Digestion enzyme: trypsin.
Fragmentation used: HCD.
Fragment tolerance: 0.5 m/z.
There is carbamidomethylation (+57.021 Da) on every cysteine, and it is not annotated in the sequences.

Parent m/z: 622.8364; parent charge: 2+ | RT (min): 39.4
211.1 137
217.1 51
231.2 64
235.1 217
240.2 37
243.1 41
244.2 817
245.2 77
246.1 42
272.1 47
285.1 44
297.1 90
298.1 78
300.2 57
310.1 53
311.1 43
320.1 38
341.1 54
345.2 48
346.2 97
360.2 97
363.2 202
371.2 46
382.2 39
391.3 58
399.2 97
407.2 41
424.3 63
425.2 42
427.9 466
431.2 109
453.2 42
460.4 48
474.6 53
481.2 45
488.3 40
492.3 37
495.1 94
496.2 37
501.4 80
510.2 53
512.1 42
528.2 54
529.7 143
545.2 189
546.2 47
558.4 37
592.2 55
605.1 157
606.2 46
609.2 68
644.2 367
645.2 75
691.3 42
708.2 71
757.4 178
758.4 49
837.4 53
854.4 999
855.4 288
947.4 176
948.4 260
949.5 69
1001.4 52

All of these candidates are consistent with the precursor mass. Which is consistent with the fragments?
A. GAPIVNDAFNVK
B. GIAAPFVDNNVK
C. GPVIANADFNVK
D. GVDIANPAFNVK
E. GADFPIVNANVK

E, GADFPIVNANVK.

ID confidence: 0.99
Marked peaks: 244.2 [b3+]; 246.1 [y2+]; 360.2 [y3+]; 363.2 [a4+]; 427.9 [y8++]; 431.2 [y4+]; 528.2 [y5-NH3+]; 545.2 [y5+]; 546.2 [y5+ isotope]; 644.2 [y6+]; 645.2 [y6+ isotope]; 757.4 [y7+]; 758.4 [y7+ isotope]; 837.4 [y8-NH3+]; 854.4 [y8+]; 855.4 [y8+ isotope]; 1001.4 [y9+]